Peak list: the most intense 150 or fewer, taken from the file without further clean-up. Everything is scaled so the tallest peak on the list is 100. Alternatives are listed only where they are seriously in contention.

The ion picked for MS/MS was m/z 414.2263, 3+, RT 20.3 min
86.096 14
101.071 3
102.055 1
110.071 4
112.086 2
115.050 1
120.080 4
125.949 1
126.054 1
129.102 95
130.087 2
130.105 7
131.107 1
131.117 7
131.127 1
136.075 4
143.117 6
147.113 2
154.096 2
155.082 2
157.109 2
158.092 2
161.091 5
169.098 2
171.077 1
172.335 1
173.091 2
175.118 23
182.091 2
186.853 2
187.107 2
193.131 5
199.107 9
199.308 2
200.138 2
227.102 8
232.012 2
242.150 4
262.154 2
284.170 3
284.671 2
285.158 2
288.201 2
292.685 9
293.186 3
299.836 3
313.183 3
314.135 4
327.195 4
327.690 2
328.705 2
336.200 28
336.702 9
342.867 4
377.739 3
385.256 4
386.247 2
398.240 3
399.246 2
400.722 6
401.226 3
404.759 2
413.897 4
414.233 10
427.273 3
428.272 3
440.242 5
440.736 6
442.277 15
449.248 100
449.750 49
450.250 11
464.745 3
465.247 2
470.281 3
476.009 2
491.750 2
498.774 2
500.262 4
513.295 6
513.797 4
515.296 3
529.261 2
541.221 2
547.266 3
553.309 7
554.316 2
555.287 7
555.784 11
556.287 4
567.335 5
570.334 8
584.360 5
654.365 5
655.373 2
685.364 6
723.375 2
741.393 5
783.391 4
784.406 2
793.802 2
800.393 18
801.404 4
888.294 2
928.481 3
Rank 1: LQAKDDQGPIR (very strong)
PTMs: none
Chemical formula: C52H89N17O18
Backbone bonds with an ion: 9 of 10
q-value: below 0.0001
Protein: N-terminal kinase-like protein (Scyl1, Q9EQC5)
Observed mass: 1239.657 Da
Identified fragments:
175.118: y1
288.201: y2
385.256: y3
193.131: y3++
442.277: y4
570.334: y5
685.364: y6
800.393: y7
928.481: y8
464.745: y8++
500.262: y9++
242.150: b2
313.183: b3
157.109: y1-H2O
158.092: y1-NH3
553.309: y5-NH3
491.750: y9-NH3++
555.287: y10-H2O++
555.784: y10-NH3++
86.096: imm L/I
101.071: imm Q
112.086: imm R-NH3
465.247: y8++ M+1
554.316: y5-NH3 M+1
556.287: y10-NH3++ M+1

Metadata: The sample material stems from Mus musculus. Recorded for this sample: material: keratinocytes; genotype: Cre-inducible TurboID-MAP3K1 transgenic. Proteins were subjected to digestion with trypsin. Acquisition details: instrument Orbitrap Eclipse, fragmentation HCD.